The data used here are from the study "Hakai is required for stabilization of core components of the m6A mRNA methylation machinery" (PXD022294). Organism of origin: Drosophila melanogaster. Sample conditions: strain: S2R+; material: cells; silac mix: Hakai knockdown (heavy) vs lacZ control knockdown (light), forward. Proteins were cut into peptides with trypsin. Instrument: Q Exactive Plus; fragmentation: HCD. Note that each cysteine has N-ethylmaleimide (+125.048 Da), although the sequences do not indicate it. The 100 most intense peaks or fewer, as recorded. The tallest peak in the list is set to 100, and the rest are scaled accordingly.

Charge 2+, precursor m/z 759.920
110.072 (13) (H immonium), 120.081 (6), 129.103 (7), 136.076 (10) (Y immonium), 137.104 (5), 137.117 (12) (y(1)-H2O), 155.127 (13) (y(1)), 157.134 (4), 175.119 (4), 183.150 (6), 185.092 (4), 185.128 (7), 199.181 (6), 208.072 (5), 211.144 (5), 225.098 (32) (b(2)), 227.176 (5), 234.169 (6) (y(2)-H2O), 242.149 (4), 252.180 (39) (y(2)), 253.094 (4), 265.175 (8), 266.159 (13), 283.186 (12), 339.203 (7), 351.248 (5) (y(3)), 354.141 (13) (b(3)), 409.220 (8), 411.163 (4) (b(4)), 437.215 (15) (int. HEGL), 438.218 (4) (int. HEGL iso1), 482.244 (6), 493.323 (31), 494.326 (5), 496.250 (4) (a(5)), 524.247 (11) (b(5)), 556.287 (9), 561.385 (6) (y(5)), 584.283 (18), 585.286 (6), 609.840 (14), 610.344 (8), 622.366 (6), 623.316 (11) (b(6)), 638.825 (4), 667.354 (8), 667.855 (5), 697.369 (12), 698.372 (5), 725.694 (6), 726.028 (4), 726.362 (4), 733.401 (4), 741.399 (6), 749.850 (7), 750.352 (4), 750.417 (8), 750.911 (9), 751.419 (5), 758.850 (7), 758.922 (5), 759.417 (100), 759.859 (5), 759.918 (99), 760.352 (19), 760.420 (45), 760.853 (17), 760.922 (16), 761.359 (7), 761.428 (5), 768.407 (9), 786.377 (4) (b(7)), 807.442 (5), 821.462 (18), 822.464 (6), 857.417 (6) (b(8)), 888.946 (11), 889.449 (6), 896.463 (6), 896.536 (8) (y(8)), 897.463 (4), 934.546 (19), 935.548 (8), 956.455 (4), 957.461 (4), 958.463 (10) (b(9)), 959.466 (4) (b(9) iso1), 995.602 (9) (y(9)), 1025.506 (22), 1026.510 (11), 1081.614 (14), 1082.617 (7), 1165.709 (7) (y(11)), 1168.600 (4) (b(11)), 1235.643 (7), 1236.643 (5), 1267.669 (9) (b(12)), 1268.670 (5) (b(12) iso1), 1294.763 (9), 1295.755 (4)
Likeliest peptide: SHEGLVYATPIVPK[Label:13C(6)15N(2)] (90%)
Modified residues: a heavy SILAC label on K14 | Explained intensity: 24% | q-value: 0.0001 | Measured neutral mass: 1517.825 Da | Order taken from the database: S1-H2, P10-I11